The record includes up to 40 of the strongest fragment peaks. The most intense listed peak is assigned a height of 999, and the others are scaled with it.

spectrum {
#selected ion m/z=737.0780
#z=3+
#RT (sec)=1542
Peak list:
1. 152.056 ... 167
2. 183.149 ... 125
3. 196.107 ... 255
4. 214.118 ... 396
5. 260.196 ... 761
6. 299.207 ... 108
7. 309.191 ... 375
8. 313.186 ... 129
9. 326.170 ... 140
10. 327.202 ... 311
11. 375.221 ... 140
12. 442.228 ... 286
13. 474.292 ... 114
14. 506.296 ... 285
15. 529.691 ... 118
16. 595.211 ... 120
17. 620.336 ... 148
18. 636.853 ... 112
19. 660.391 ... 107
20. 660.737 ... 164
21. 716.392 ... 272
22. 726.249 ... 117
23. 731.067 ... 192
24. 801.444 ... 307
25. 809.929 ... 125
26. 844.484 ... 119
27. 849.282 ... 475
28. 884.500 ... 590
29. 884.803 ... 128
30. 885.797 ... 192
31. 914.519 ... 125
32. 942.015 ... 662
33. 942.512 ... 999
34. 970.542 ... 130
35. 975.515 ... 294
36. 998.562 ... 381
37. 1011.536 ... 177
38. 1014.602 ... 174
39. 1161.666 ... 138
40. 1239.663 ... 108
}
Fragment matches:
260.196  y2
375.221  y3
474.292  y4
660.391  y6
884.500  y17^2
942.015  y18^2
998.562  y19^2
214.118  b2
327.202  b3
442.228  b4
1239.663  b12
620.336  b12^2
975.515  b19^2
196.107  b2-H2O
309.191  b3-H2O
809.929  b16-H2O^2
299.207  a3
731.067  precursor-H2O^3
942.512  y18^2+i
Top hit: (+27.99)-GKLDGSSIRVPTPNVSVVDLK
ID confidence: 40%
Precursor neutral mass: 2208.212 Da

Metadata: The sample comes from Caulobacter vibrioides NA1000. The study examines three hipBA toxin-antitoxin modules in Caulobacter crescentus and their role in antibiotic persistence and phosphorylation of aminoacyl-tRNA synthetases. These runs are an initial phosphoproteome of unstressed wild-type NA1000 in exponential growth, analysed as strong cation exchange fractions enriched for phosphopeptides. The sample: strain: NA1000; material: cells; genotype: wild type; time: exponential phase; medium: PYE; extract: SCX fraction, IMAC phosphopeptide enrichment. Proteins were subjected to digestion with trypsin. Fragmentation: HCD; instrument: Q Exactive.